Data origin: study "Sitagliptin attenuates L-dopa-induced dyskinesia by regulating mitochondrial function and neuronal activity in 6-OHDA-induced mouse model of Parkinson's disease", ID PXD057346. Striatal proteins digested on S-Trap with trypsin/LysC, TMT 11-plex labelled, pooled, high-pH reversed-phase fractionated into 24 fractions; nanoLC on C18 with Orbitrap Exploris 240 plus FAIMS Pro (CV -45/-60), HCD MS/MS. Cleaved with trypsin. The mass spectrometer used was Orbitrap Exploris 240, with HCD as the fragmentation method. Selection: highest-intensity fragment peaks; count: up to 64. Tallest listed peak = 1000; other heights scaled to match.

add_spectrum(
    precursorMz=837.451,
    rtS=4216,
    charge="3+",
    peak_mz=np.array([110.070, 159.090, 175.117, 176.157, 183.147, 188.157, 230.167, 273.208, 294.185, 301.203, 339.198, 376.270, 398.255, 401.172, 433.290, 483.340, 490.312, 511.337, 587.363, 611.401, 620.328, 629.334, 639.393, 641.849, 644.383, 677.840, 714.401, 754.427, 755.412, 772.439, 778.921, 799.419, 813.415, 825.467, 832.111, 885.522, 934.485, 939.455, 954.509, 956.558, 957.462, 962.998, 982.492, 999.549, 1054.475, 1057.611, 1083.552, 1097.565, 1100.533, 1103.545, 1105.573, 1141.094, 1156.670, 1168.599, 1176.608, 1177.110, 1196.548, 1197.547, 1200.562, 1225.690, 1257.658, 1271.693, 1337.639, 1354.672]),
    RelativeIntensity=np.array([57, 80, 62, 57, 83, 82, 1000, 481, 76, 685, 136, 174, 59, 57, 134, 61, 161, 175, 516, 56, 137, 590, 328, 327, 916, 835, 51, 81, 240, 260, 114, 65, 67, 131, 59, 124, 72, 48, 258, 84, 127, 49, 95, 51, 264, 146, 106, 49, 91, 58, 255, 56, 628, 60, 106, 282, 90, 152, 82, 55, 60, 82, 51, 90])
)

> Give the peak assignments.
y1 376.270 | y2 433.290 | y3 490.312 | y4 587.363 | y4(2+) 294.185 | y5 644.383 | y6 772.439 | y7 885.522 | y8 956.558 | y9 1057.611 | y10 1156.670 | y11 1271.693 | y12(2+) 714.401 | y13(2+) 778.921 | y18(2+) 1105.573 | b1 301.203 | b2 398.255 | b3 511.337 | b4 639.393 | b5 825.467 | b6 954.509 | b7 1083.552 | b8(2+) 620.328 | b9 1354.672 | b9(2+) 677.840 | b12(2+) 813.415 | y6-17 755.412 | b9-17 1337.639 | a1 273.208 | a3 483.340 | a4 611.401 | internal PIQ 339.198 | internal ERN[Deamidated] 401.172 | imm(W) 159.090 | intact tag 230.167

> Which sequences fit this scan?
[TMT6plex]-APIQWEERN[Deamidated]VTAIQGPGGK[TMT6plex]
ID confidence: 99%
Other possibilities: none

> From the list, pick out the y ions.
y1, y2, y3, y4, y5, y6, y7, y8, y9, y10, y11, y12, y13 and y18.